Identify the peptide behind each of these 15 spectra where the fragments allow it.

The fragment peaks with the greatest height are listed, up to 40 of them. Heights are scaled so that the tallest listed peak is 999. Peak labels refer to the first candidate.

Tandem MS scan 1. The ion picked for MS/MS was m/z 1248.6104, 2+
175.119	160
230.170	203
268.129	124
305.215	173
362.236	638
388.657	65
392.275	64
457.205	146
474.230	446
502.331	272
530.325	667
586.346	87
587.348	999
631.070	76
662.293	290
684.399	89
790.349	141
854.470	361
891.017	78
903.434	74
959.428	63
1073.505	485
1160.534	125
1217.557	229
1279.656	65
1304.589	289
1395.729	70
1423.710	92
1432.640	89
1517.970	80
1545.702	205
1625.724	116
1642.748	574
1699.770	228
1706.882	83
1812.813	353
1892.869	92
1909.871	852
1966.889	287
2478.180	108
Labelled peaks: 175.12 [y1 +R], 474.23 [y4 +P(+15.99)GE], 662.29 [y6 +GM], 790.35 [y7 +Q], 903.43 [y8 +L], 1073.51 [y10 +P(+15.99)G], 1160.53 [y11 +S], 1217.56 [y12 +G], 1304.59 [y13 +S], 1432.64 [y15 +GA], 1545.70 [y16 +P(+15.99)], 1642.75 [y17 +P], 1699.77 [y18 +G], 1812.81 [y19 +P(+15.99)], 1909.87 [y20 +P], 1966.89 [y21 +G], 362.24 [b1 +(+304.21)-G], 530.33 [b3 +PA], 587.35 [b4 +G], 684.40 [b5 +P], 854.47 [b7 +P(+15.99)G], 1279.66 [b12], 1423.71 [b14 +GS], 457.21 [y4-NH3], 1625.72 [y17-NH3], 502.33 [a3], 268.13 [internal GPP(+15.99)], 305.22 [whole tag]
Top hit: (+304.21)-GPAGPP(+15.99)GPP(+15.99)GASGSP(+15.99)GLQGMP(+15.99)GER - moderate
Neutral mass: 2495.206 Da

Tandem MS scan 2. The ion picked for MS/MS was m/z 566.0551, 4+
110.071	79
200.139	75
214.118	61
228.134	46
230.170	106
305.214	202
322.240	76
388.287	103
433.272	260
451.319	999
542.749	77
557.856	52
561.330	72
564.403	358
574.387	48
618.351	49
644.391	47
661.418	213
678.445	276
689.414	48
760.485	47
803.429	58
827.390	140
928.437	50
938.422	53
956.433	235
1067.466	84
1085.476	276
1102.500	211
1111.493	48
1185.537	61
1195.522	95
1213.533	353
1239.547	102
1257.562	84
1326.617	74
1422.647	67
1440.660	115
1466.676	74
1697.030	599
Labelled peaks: 451.32 [y1 +K(+304.21)], 564.40 [y2 +L], 678.45 [y3 +N], 433.27 [b1 +(+304.21)-Q], 561.33 [b2 +Q], 618.35 [b3 +G], 1257.56 [b8], 661.42 [y3-NH3], 760.49 [y4-NH3], 1111.49 [b7-H2O], 1239.55 [b8-H2O], 1466.68 [b10-H2O], 200.14 [internal LN-CO], 214.12 [internal NV], 228.13 [internal LN], 305.21 [whole tag]
Top hit: (+304.21)-QQGTQEEQLNVNLK(+304.21) plus an aluminium ion in place of three protons (+23.958 Da), site not determined - high
Source protein: Basal cell adhesion molecule (Bcam, Q9R069); Protein positions: 299-312; Taxon: Mus musculus; Neutral mass: 2260.191 Da

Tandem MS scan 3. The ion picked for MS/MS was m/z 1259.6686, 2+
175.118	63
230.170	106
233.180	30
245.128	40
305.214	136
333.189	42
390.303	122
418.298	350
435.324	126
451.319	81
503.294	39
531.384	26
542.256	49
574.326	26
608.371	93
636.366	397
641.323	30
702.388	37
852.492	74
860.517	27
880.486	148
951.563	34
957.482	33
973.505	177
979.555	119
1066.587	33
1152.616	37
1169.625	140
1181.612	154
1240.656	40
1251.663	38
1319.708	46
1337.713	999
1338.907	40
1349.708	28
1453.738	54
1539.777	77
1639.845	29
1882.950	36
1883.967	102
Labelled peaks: 175.12 [y1 +R], 333.19 [y3 +SA], 503.29 [y5 +AV], 574.33 [y6 +A], 702.39 [y7 +Q], 973.51 [y10 +PSS], 1169.63 [y12 +PV], 1240.66 [y13 +A], 1337.71 [y14 +P], 1539.78 [y16 +SD], 1882.95 [y19 +PFV], 418.30 [b1 +(+304.21)-L], 636.37 [b2 +W(+31.99)], 880.49 [b4 +PF], 979.56 [b5 +V], 1066.59 [b6 +S], 1181.61 [b7 +D], 1349.71 [b9 +PA], 1319.71 [y14-H2O], 390.30 [a1], 608.37 [a2], 852.49 [a4], 951.56 [a5], 245.13 [internal PF], 542.26 [internal PSSQAA], 305.21 [whole tag]
Top hit: (+304.21)-LW(+31.99)PFVSDPAPVPSSQAAVSAR - high
Mods: a TMTpro tag on the N-terminus and dioxidation on W2; Mass error: +1.5 ppm; Bond coverage: 14 of 20; Source protein: Syntaxin-binding protein 2 (Stxbp2, Q64324); Protein positions: 495-515; Taxon: Mus musculus; Neutral mass: 2517.323 Da

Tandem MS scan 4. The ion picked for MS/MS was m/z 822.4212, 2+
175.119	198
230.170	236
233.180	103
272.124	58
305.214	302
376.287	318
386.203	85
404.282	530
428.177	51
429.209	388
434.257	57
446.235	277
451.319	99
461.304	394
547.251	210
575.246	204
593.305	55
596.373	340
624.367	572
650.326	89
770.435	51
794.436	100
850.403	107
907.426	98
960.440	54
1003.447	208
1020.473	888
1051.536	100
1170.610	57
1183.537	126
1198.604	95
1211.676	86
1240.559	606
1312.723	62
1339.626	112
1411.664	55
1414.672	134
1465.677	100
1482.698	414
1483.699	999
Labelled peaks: 175.12 [y1 +R], 446.24 [y4 +P(+15.99)GT], 593.31 [y5 +F], 650.33 [y6 +G], 850.40 [y8 +P(+15.99)S], 907.43 [y9 +G], 1020.47 [y10 +P(+15.99)], 1183.54 [y11 +Y], 1240.56 [y12 +G], 404.28 [b1 +(+304.21)-V], 461.30 [b2 +G], 624.37 [b3 +Y], 794.44 [b5 +P(+15.99)G], 1051.54 [b8 +P(+15.99)SG], 1198.60 [b9 +F], 429.21 [y4-NH3], 1003.45 [y10-NH3], 376.29 [a1], 596.37 [a3], 1170.61 [a9], 272.12 [internal P(+15.99)GT], 428.18 [internal P(+15.99)GP(+15.99)SG], 575.25 [internal P(+15.99)GP(+15.99)SGF], 305.21 [whole tag]
Top hit: (+304.21)-VGYP(+15.99)GP(+15.99)SGFP(+15.99)GTR - moderate
Neutral mass: 1642.828 Da

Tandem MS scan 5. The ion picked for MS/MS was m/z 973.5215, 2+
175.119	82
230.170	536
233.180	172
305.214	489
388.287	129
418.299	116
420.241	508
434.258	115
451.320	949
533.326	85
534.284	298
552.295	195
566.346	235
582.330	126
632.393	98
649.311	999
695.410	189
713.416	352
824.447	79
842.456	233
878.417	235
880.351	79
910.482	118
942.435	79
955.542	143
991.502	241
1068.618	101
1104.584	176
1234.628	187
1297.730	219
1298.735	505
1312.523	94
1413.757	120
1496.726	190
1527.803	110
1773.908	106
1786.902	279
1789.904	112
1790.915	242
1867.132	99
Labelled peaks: 451.32 [y1 +K(+304.21)], 566.35 [y2 +D], 713.42 [y3 +F], 842.46 [y4 +E], 955.54 [y5 +L], 1068.62 [y6 +L], 1297.73 [y9 +GTA], 420.24 [b1 +(+304.21)-D], 534.28 [b2 +N], 649.31 [b3 +N(+0.98)], 878.42 [b6 +GTA], 991.50 [b7 +L], 1104.58 [b8 +L], 695.41 [y3-H2O], 824.45 [y4-H2O], 305.21 [whole tag]
Top hit: (+304.21)-DNN(+0.98)GTALLEFDK(+304.21) - very high
Mods: a TMTpro tag on the N-terminus, deamidation on N3 and a TMTpro tag on K12; Mass error: -0.3 ppm; Bond coverage: 9 of 11; Source protein: Inositol polyphosphate-5-phosphatase A (Inpp5a, Q7TNC9); Protein positions: 296-307; Taxon: Mus musculus; Neutral mass: 1945.028 Da

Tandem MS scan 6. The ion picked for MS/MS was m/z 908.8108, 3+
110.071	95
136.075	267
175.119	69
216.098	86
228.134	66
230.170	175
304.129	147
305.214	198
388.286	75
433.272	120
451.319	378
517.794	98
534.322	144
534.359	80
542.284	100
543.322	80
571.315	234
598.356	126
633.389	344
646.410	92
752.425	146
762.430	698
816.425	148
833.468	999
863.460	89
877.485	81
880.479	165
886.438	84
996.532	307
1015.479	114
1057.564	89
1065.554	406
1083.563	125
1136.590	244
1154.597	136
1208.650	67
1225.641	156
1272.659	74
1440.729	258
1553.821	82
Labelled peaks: 451.32 [y1 +K(+304.21)], 598.36 [y2 +M(+15.99)], 816.43 [y3 +W(+31.99)], 1057.56 [y5 +LQ], 1272.66 [y7 +SQ], 433.27 [b1 +(+304.21)-Q], 534.32 [b2 +T], 633.39 [b3 +V], 762.43 [b4 +E], 833.47 [b5 +A], 996.53 [b6 +Y], 1083.56 [b7 +S], 1154.60 [b8 +A], 1225.64 [b9 +A], 534.36 [y2-CH4SO], 752.43 [y3-CH4SO], 880.48 [y4-CH4SO], 1065.55 [b7-H2O], 1136.59 [b8-H2O], 216.10 [internal QS], 228.13 [internal VQ], 136.08 [Imm-Y], 305.21 [whole tag]
Top hit: (+304.21)-QTVEAYSAAVQSQLQW(+31.99)M(+15.99)K(+304.21) - high
Mods: a TMTpro tag on the N-terminus, dioxidation on W16, oxidation on M17 and a TMTpro tag on K18; Mass error: +0.7 ppm; Bond coverage: 14 of 17; Source protein: Microtubule-actin cross-linking factor 1, isoforms 1/2/3/4 (Macf1, Q9QXZ0); Protein positions: 755-772; Taxon: Mus musculus; Neutral mass: 2723.411 Da

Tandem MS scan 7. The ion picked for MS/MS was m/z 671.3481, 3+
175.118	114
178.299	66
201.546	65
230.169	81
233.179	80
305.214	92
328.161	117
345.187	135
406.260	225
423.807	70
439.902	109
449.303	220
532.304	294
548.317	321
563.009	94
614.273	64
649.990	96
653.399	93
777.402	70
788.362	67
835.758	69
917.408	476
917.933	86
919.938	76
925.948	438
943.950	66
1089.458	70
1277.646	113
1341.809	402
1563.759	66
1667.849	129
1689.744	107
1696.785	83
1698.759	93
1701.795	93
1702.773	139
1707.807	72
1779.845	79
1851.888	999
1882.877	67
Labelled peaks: 175.12 [y1 +R], 345.19 [y3 +P(+15.99)G], 788.36 [y8], 917.41 [y9 +E], 1089.46 [y11 +GD], 548.32 [b5^2], 777.40 [b10^2], 1667.85 [b11 +N], 328.16 [y3-NH3], 305.21 [whole tag]
Top hit: (+304.21)-GEK(+304.21)GDEGSQGNP(+15.99)GR - low
Neutral mass: 2011.022 Da

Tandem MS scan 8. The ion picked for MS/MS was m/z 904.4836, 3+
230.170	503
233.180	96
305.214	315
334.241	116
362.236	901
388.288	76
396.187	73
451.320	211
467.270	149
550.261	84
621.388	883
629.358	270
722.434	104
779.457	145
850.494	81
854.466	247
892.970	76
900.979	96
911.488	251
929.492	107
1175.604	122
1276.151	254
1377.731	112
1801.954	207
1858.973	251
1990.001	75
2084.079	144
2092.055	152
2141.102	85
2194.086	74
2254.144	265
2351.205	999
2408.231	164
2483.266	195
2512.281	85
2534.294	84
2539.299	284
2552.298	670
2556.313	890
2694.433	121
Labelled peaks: 451.32 [y1 +K(+304.21)], 621.39 [y3 +P(+15.99)G], 722.43 [y4 +T], 779.46 [y5 +G], 850.49 [y6 +A], 1377.73 [y12], 900.98 [y16^2], 929.49 [y17^2 +G], 1175.60 [y22^2], 362.24 [b1 +(+304.21)-G], 629.36 [b4 +PP(+15.99)G], 854.47 [b6 +PQ], 911.49 [b7 +G], 1990.00 [b19], 334.24 [a1], 396.19 [internal P(+15.99)GPQ], 550.26 [internal PP(+15.99)GPQG], 305.21 [whole tag]
Top hit: (+304.21)-GPP(+15.99)GPQGPP(+15.99)GRP(+15.99)GQTGAAGTP(+15.99)GK(+304.21) - very low
Neutral mass: 2710.429 Da

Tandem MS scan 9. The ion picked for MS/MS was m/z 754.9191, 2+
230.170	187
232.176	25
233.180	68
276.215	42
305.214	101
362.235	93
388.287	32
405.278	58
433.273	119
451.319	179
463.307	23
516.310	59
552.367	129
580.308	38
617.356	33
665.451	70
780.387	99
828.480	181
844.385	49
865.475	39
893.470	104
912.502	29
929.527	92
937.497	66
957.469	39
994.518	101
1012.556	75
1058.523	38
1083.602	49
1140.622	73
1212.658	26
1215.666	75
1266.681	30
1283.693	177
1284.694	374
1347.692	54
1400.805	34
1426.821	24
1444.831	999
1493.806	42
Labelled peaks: 451.32 [y1 +K(+304.21)], 552.37 [y2 +T], 665.45 [y3 +L], 828.48 [y4 +M(+31.99)], 929.53 [y5 +T], 362.24 [b1 +(+304.21)-G], 433.27 [b2 +A], 580.31 [b3 +M(+15.99)], 844.39 [b5 +TM(+31.99)], 957.47 [b6 +L], 1058.52 [b7 +T], 912.50 [y5-NH3], 1083.60 [y7-CH4SO], 516.31 [b3-CH4SO], 617.36 [b4-CH4SO], 780.39 [b5-CH4SO], 893.47 [b6-CH4SO], 994.52 [b7-CH4SO], 405.28 [a2], 305.21 [whole tag]
Top hit: (+304.21)-GAM(+15.99)TM(+31.99)LTK(+304.21) - high
Mods: a TMTpro tag on the N-terminus, oxidation on M3, dioxidation on M5 and a TMTpro tag on K8; Mass error: +0.1 ppm; Bond coverage: 7 of 7; Source protein: Carbonyl reductase [NADPH] 2 (Cbr2, P08074); Protein positions: 154-161; Taxon: Mus musculus; Neutral mass: 1507.824 Da

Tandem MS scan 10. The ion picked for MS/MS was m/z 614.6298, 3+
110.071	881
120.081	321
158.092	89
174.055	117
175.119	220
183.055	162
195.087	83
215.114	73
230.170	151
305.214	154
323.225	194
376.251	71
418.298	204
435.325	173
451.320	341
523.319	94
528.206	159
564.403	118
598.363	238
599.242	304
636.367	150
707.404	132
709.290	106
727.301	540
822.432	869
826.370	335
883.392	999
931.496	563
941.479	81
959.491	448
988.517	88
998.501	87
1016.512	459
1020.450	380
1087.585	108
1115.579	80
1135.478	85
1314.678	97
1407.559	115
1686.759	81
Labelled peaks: 175.12 [y1 +R], 528.21 [y4 +C[+45.9877]FG], 599.24 [y5 +A], 727.30 [y6 +Q], 826.37 [y7 +V], 883.39 [y8 +G], 1020.45 [y9 +H], 1135.48 [y10 +D], 418.30 [b1 +[+304.2071]-L], 636.37 [b2 +W[+31.9898]], 707.40 [b3 +A], 822.43 [b4 +D], 959.49 [b5 +H], 1016.51 [b6 +G], 1115.58 [b7 +V], 1314.68 [b9 +QA], 158.09 [y1-NH3], 215.11 [y2-NH3], 1407.56 [y12-NH3], 941.48 [b5-H2O], 998.50 [b6-H2O], 931.50 [a5], 988.52 [a6], 1087.59 [a7], 195.09 [internal HG], 110.07 [Imm-H], 120.08 [Imm-F], 305.21 [whole tag]
Top hit: [+304.2071]-LW[+31.9898]ADHGVQAC[+45.9877]FGR - low
Neutral mass: 1840.868 Da

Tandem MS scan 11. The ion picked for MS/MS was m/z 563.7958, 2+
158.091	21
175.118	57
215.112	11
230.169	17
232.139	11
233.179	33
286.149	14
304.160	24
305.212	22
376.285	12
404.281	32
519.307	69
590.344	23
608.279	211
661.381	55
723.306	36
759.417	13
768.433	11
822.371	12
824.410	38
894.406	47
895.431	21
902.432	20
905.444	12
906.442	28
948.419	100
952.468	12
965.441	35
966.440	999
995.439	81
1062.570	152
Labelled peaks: 175.12 [y1 +R], 232.14 [y2 +G], 608.28 [y6], 723.31 [y7 +D], 404.28 [b1 +(+304.21)-V], 519.31 [b2 +D], 590.34 [b3 +A], 661.38 [b4 +A], 824.41 [b5 +M(+31.99)], 952.47 [b7 +AG], 158.09 [y1-NH3], 215.11 [y2-NH3], 286.15 [y3-NH3], 376.29 [a1], 305.21 [whole tag]
Top hit: (+304.21)-VDAAM(+31.99)AGR - high
Mods: a TMTpro tag on the N-terminus and dioxidation on M5; Mass error: -0.2 ppm; Bond coverage: 7 of 7; Source protein: Vitronectin (Vtn, P29788); Protein positions: 345-352; Taxon: Mus musculus; Neutral mass: 1125.577 Da

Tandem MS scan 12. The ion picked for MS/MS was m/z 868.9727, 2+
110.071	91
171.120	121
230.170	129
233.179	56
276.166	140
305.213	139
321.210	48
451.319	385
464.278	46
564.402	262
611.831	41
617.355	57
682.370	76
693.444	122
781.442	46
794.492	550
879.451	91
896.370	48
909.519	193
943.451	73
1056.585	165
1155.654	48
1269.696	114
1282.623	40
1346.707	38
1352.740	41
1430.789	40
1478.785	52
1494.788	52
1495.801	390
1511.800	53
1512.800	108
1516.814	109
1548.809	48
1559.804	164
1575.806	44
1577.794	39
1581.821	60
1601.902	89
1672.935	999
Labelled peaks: 451.32 [y1 +K(+304.21)], 564.40 [y2 +L], 693.44 [y3 +E], 794.49 [y4 +T], 909.52 [y5 +D], 1056.59 [y6 +F], 1155.65 [y7 +V], 1269.70 [y8 +N], 943.45 [b5], 305.21 [whole tag]
Top hit: (+304.21)-M(+31.99)NVFDTELK(+304.21) - high
Mods: a TMTpro tag on the N-terminus, dioxidation on M1 and a TMTpro tag on K9; Mass error: -0.2 ppm; Bond coverage: 8 of 8; Source protein: Sarcoplasmic/endoplasmic reticulum calcium ATPase 2 (Atp2a2, O55143); Protein positions: 452-460; Taxon: Mus musculus; Neutral mass: 1735.931 Da

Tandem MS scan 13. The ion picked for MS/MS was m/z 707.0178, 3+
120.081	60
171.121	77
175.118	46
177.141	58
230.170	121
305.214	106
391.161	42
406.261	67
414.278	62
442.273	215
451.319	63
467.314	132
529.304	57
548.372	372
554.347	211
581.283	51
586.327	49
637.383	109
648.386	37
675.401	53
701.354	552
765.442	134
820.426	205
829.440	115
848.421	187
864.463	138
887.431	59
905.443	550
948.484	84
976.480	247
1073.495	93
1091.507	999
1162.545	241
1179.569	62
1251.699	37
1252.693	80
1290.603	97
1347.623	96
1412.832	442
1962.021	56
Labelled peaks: 451.32 [y1 +K(+304.21)], 829.44 [y5], 442.27 [b1 +(+304.21)-H], 529.30 [b2 +S], 586.33 [b3 +G], 701.35 [b4 +D], 848.42 [b5 +F], 905.44 [b6 +G], 976.48 [b7 +A], 1091.51 [b8 +D], 1162.55 [b9 +A], 1290.60 [b10 +Q], 1347.62 [b11 +G], 887.43 [b6-H2O], 1073.50 [b8-H2O], 414.28 [a1], 820.43 [a5], 948.48 [a7], 391.16 [internal DFGA], 120.08 [Imm-F], 305.21 [whole tag]
Top hit: (+304.21)-HSGDFGADAQGAM(+31.99)SK(+304.21) - high
Mods: a TMTpro tag on the N-terminus, dioxidation on M13 and a TMTpro tag on K15; Mass error: +0.9 ppm; Bond coverage: 12 of 14; Source protein: Myoglobin (Mb, P04247); Protein positions: 120-134; Taxon: Mus musculus; Neutral mass: 2118.032 Da

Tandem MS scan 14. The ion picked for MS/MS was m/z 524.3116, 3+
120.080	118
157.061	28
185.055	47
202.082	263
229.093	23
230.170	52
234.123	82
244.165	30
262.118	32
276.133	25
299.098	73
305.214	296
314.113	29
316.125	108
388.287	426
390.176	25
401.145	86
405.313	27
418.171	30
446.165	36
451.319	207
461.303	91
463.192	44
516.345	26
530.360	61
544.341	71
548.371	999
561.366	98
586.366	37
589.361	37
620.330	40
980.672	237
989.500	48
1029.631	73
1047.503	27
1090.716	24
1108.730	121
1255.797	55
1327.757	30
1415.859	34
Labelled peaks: 451.32 [y1 +K(+304.21)], 548.37 [y2 +P], 980.67 [y3 +K(+304.21)], 1108.73 [y4 +Q], 1255.80 [y5 +F], 202.08 [b2 +SN], 316.13 [b3 +N], 463.19 [b4 +F], 530.36 [y2-H2O], 1090.72 [y4-H2O], 185.06 [b2-NH3], 299.10 [b3-NH3], 446.17 [b4-NH3], 229.09 [internal NN], 234.12 [internal NF-CO], 262.12 [internal NF], 276.13 [internal FQ], 390.18 [internal NFQ], 561.37 [internal QK(+304.21)], 120.08 [Imm-F], 305.21 [whole tag]
Top hit: SNNFQK(+304.21)PK(+304.21) - very high
Mods: a TMTpro tag on K6 and a TMTpro tag on K8; Mass error: +0.3 ppm; Bond coverage: 6 of 7; Neutral mass: 1569.913 Da

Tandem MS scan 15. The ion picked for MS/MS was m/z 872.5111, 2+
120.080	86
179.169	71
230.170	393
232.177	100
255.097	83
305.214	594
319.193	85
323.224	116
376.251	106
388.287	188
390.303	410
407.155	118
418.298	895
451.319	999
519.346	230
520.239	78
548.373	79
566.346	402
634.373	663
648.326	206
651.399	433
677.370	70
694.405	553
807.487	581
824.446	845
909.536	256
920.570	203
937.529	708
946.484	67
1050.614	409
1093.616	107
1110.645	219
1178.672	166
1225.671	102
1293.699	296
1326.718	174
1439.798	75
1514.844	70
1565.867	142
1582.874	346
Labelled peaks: 451.32 [y1 +K(+304.21)], 566.35 [y2 +D], 694.41 [y3 +Q], 807.49 [y4 +L], 920.57 [y5 +I], 1110.65 [y6 +W(+3.99)], 1225.67 [y7 +D], 1326.72 [y8 +T], 418.30 [b1 +(+304.21)-I], 519.35 [b2 +T], 634.37 [b3 +D], 824.45 [b4 +W(+3.99)], 937.53 [b5 +I], 1050.61 [b6 +L], 1178.67 [b7 +Q], 1293.70 [b8 +D], 1093.62 [y6-NH3], 390.30 [a1], 909.54 [a5], 407.16 [internal TDW(+3.99)], 520.24 [internal TDW(+3.99)I], 305.21 [whole tag]
Top hit: (+304.21)-ITDW(+3.99)ILQDK(+304.21) - high
Mods: a TMTpro tag on the N-terminus, oxidation to kynurenine on W4 and a TMTpro tag on K9; Mass error: +0.7 ppm; Bond coverage: 8 of 8; Neutral mass: 1743.008 Da

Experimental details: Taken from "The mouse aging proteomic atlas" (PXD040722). The specimen is from Mus musculus. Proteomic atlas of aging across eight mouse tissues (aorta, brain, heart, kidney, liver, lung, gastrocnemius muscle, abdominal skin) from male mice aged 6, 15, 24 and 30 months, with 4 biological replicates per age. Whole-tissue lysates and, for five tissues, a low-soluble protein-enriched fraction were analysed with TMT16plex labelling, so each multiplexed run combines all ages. The sample was digested using trypsin. The mass spectrometer used for acquisition was Orbitrap Fusion Lumos.